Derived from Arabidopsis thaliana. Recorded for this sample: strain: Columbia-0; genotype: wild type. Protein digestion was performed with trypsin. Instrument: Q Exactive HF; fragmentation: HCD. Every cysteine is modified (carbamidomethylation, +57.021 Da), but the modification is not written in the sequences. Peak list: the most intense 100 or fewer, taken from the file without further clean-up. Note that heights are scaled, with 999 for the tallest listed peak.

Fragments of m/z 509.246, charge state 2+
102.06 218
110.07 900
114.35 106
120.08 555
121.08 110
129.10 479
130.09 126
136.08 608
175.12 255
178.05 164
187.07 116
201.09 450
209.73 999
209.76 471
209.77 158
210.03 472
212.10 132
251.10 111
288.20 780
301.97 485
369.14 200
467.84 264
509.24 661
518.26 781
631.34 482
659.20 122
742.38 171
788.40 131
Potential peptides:
  EGAEIDDIR, firm
Chemical formula: C41H68N12O18 | Theoretical neutral mass: 1016.4775 Da | Matched intensity: 29% | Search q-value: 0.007 | Measured neutral mass: 1016.477 Da | Residues whose order the peaks leave open: E1-G2, A3-E4
Assignments: a1 102.06; y1 175.12; b2 187.07; y2 288.20; b4-H2O 369.14; y4 518.26; y5 631.34; y6-H2O 742.38